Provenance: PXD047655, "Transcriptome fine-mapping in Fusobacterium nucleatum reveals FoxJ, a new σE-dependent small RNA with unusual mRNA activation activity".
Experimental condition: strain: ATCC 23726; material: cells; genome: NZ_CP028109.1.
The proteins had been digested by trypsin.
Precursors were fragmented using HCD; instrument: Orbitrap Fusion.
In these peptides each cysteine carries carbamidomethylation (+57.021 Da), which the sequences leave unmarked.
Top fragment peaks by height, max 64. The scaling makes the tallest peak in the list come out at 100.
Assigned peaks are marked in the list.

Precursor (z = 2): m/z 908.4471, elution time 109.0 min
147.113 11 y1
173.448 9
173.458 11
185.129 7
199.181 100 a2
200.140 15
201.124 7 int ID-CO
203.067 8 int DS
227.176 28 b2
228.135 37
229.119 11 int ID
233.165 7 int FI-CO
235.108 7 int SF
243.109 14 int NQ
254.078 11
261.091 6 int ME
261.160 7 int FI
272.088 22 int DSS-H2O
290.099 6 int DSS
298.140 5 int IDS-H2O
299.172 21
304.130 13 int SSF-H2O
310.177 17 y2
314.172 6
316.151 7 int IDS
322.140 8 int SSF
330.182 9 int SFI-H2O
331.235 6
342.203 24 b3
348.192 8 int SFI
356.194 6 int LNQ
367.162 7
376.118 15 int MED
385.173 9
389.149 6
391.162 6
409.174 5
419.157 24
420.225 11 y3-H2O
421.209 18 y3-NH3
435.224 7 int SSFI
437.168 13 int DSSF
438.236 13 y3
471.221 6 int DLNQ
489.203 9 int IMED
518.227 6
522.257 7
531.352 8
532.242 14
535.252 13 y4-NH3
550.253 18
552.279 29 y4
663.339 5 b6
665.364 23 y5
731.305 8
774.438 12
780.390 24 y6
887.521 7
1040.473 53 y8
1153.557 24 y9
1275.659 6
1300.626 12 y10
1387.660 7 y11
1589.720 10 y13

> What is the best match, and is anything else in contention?
LIDSSFIMEDLNQYK [firm, 99%]
Further peaks fit a co-eluting peptide: NLALEMQEIGADSIAIK, 2+, precursor 908.49. Ions: 228.135 is b2; 299.172 is b3; 331.235 is y3; 531.352 is y5; 774.438 is y8; 887.521 is y9; 1275.659 is y12